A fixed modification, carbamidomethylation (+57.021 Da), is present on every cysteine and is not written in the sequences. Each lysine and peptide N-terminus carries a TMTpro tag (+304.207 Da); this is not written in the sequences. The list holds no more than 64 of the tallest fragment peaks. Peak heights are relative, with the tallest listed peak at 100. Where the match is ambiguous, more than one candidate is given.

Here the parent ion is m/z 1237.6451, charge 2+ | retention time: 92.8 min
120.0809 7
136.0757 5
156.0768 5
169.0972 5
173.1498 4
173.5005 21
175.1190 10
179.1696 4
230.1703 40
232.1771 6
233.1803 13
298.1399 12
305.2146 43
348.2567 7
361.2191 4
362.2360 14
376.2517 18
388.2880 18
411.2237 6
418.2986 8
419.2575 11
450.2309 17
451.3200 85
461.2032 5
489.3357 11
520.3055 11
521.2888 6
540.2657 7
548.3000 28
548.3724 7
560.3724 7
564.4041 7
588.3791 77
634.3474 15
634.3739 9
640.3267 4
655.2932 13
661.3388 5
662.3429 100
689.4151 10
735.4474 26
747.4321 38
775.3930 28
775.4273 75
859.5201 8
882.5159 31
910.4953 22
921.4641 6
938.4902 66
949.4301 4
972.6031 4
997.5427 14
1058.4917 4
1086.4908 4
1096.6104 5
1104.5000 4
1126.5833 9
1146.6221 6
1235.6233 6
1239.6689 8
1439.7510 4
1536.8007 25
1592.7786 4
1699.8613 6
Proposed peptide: GGENIYPAELEDFFHK
Assignment confidence: 0.99
Modifications: only the fixed ones
Calculated monoisotopic mass: 2473.2775 Da
Precursor error: -0.7 ppm
Cleavages seen: 14 of 15
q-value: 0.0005
Observed mass: 2473.276 Da
Order not shown by the fragments: A8-E9
Annotated peaks:
662.3429,b_4
451.3200,y_1
588.3791,y_2
775.4273,b_5
938.4902,b_6
305.2146,tag ion
747.4321,a_5
882.5159,y_4
548.3000,b_3
735.4474,y_3
1536.8007,y_10
910.4953,a_6
634.3474,a_4
362.2360,b_1
997.5427,y_5
655.2932,internal-PAELED
298.1399,internal-PAE
520.3055,a_3
419.2575,b_2
1126.5833,y_6
1239.6689,y_7
540.2657,internal-PAELE
120.0809,immonium F
1235.6233,b_9
411.2237,internal-PAEL
1699.8613,y_11
921.4641,b_6-NH3
136.0757,immonium Y
169.0972,internal-PA
461.2032,internal-YPAE
1439.7510,y_9
1592.7786,b_12

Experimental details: This sample is of Rattus norvegicus origin. The sample: material: whole brain. Protease: trypsin. Tandem mass spectra were obtained on Orbitrap Fusion by means of HCD fragmentation.